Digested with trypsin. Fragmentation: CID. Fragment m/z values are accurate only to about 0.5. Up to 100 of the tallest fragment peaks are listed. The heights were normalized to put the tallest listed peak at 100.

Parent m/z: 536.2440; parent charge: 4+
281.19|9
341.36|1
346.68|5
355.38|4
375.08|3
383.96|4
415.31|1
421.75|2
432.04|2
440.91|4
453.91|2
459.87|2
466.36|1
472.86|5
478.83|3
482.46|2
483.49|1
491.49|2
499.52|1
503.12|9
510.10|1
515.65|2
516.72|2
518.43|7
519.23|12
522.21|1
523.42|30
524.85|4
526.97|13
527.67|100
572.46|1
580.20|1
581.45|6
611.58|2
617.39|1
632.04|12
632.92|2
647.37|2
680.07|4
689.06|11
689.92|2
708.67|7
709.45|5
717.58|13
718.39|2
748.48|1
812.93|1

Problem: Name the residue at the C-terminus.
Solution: Lysine, i.e. K.

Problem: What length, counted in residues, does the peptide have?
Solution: Residues: 18.

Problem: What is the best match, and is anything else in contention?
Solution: QHAENEGNTEKQEEIEEK, 99%

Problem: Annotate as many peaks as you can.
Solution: 518.43 = y_4 | 581.45 = y_9^2 | 632.04 = y_10^2 | 689.06 = y_11^2 | 717.58 = y_12^2 | 355.38 = b_6^2 | 440.91 = b_8^2 | 491.49 = b_9^2